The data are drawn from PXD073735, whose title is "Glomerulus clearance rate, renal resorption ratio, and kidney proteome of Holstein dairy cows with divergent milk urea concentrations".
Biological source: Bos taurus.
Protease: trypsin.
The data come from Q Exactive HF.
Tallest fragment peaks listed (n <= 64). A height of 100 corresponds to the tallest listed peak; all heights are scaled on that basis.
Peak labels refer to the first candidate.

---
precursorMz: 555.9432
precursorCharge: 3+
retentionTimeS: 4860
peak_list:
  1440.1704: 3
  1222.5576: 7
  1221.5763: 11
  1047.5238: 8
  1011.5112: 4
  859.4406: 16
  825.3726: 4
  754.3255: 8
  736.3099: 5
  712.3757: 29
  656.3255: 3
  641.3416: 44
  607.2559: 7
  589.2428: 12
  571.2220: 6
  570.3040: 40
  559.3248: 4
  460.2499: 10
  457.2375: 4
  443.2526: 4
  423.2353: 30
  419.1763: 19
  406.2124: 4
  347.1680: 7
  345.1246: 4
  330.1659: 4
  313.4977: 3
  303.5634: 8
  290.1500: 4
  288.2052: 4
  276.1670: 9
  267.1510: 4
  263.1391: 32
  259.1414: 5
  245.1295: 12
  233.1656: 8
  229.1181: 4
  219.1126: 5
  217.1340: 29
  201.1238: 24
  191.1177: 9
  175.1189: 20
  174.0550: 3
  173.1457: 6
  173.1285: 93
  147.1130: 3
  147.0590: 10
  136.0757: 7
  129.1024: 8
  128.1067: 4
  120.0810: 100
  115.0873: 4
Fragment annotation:
mz,ion
120.08,F immonium
173.13,a2
641.34,y5
570.30,y4
423.24,y3
217.13,PF-CO internal
712.38,y6
201.12,b2
175.12,y1
419.18,PFC(pam) internal
859.44,y7
245.13,PF internal
1221.58,y10
276.17,y2
191.12,FA-CO internal
754.33,PFC(pam)STF internal
1047.52,y9
607.26,PFC(pam)ST internal
259.14,y2-NH3
219.11,FA internal
290.15,FAA internal
406.21,y3-NH3
Top candidate: TVPFC(pam)STFAAFFTR (99%)
Molecular formula: C79H112N18O20S | Precursor mass error: +3.4 ppm | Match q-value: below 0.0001 | Taxon: Bos taurus | Neutral mass: 1664.808 Da